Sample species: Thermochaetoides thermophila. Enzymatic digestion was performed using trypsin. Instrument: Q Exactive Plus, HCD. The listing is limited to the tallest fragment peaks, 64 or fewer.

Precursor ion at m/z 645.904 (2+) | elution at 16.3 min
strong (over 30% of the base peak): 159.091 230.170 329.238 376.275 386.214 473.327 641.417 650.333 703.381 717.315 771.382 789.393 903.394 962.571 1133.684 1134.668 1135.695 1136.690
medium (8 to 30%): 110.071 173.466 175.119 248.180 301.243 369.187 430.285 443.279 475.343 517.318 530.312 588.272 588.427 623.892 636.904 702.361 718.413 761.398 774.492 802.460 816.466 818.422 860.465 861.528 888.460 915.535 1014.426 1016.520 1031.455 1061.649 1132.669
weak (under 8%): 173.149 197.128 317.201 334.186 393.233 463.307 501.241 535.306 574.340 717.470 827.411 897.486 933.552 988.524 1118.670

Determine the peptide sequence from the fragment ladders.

Since the precursor at m/z 645.904 has charge 2+, its neutral mass is 1289.793 Da.

y series, C-terminal end first, starting from the mass of water plus a proton (19.018):
y1 376.275: +357.257 = K(+229.16)
y2 475.343: +99.068 = V
y3 588.427: +113.084 = L/I
y4 717.470: +129.043 = E
y5 774.492: +57.022 = G
y6 861.528: +87.036 = S
y7 962.571: +101.043 = T
Subtracting the last y ion from MH+: 328.23 = V with the terminal +229.16

b series, N-terminal residue first, counted from a proton (1.007):
b1 329.238: +328.231 = V with the terminal +229.16
b2 430.285: +101.047 = T
b3 517.318: +87.033 = S
b4 574.340: +57.022 = G
b5 703.381: +129.041 = E
b6 816.466: +113.085 = L/I
b7 915.535: +99.069 = V
The last b ion falls 357.26 short of MH+ minus water, which corresponds to K(+229.16)

Result: [TMT6plex]-VTSGEIVK[TMT6plex], 1289.796 Da (calculated). Caveat: nothing in these steps tells L from I.

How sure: 0.99
Identified fragments: y1+ (376.275), y2+ (475.343), y3+ (588.427), y4+ (717.470), y5+ (774.492), y6+ (861.528), y7+ (962.571), b1+ (329.238), b2+ (430.285), b3+ (517.318), b4+ (574.340), b5+ (703.381), b6+ (816.466), b7+ (915.535), a1+ (301.243), parent-H2O++ (636.904), whole tag (230.170)